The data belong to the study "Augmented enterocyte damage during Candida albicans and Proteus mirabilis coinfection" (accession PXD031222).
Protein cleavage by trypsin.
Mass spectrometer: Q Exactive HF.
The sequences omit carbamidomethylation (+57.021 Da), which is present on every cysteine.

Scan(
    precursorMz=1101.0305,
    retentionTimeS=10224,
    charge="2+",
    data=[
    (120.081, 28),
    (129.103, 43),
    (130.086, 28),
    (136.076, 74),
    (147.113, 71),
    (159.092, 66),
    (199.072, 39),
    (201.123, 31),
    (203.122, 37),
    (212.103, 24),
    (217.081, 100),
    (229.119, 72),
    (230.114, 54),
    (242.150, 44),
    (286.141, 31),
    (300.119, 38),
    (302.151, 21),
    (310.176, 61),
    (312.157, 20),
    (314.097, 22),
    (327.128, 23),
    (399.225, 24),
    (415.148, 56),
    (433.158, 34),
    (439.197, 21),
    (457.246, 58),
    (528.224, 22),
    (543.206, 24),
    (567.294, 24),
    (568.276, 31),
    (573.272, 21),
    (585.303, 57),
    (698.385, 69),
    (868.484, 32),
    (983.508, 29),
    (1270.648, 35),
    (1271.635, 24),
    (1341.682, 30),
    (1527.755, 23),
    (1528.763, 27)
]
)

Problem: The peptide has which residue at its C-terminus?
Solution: It is lysine (K).

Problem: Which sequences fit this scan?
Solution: IDTDTQWATWDGILQFYK
Confidence: very high

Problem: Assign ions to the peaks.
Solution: 217.081 internal-DT | 136.076 imm. Y | 229.119 b2 | 147.113 y1 | 698.385 y5 | 159.092 imm. W | 310.176 y2 | 457.246 y3 | 585.303 y4 | 230.114 internal-TQ | 242.150 internal-LQ | 129.103 y1-H2O | 199.072 internal-DT-H2O | 1270.648 y10 | 433.158 internal-DTDT | 868.484 y7 | 286.141 internal-DGI | 568.276 y4-NH3 | 201.123 a2 | 1341.682 y11 | 120.081 imm. F | 130.086 y1-NH3 | 1528.763 y12 isotope | 399.225 internal-DGIL | 567.294 y4-H2O | 212.103 internal-TQ-H2O | 1527.755 y12 | 528.224 b5-H2O | 439.197 internal-QFY | 312.157 b3-H2O